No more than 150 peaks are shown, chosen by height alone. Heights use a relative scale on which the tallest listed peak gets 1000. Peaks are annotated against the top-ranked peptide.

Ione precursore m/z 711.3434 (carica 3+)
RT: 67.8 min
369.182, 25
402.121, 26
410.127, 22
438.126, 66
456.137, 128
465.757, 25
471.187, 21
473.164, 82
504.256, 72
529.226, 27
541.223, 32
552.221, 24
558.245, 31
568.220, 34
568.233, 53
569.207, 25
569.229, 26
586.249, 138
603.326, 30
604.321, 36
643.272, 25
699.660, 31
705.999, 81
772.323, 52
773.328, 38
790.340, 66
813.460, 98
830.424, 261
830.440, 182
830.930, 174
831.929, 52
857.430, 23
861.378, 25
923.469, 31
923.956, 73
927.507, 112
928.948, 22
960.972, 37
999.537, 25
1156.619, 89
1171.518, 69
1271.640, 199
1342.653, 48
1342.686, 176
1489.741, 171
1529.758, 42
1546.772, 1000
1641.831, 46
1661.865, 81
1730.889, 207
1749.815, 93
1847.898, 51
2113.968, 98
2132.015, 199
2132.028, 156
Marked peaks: y4+ = 504.256; y5+ = 603.326; y7+ = 813.460; y8+ = 927.507; y11+ = 1156.619; y12+ = 1271.640; y13+ = 1342.686; y14+ = 1489.741; y15+ = 1546.772; y16++ = 830.424; y17+ = 1730.889; y18++ = 923.469; b4+ = 402.121; b5+ = 473.164; b6+ = 586.249; b7+ = 643.272; b8+ = 790.340; b9+ = 861.378; y15-NH3+ = 1529.758; y16-H2O+ = 1641.831; y17-NH3++ = 857.430; b5-NH3+ = 456.137; b6-H2O+ = 568.233; b8-H2O+ = 772.323; precursor+ = 2132.015; b8-H2O+ M+1 = 773.328; y16++ M+1 = 830.930
Match: GDNDALGFAN[+0.9840]SAANPLVHYGK - 98%
PTMs: deamidation on N10
Elemental formula: C93H138N26O32
Calculated monoisotopic mass: 2130.9970 Da
Intensity explained: 71%
Cleavages seen: 12 of 20
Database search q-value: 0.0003
Neutral mass: 2131.008 Da
Residues the ladder does not order: G1-N3, S11-A13, P15-L16, H18-K21

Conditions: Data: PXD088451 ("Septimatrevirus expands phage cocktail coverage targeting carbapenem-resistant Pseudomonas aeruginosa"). Septimatrevirus and Pbunavirus phages were isolated and characterized for host range against carbapenem-resistant Pseudomonas aeruginosa, cytotoxicity and cocktail stability. Proteomics was used to characterize a purified phage preparation (virion proteins); a single run is deposited. The protease here was trypsin. The peptides were measured on timsTOF HT.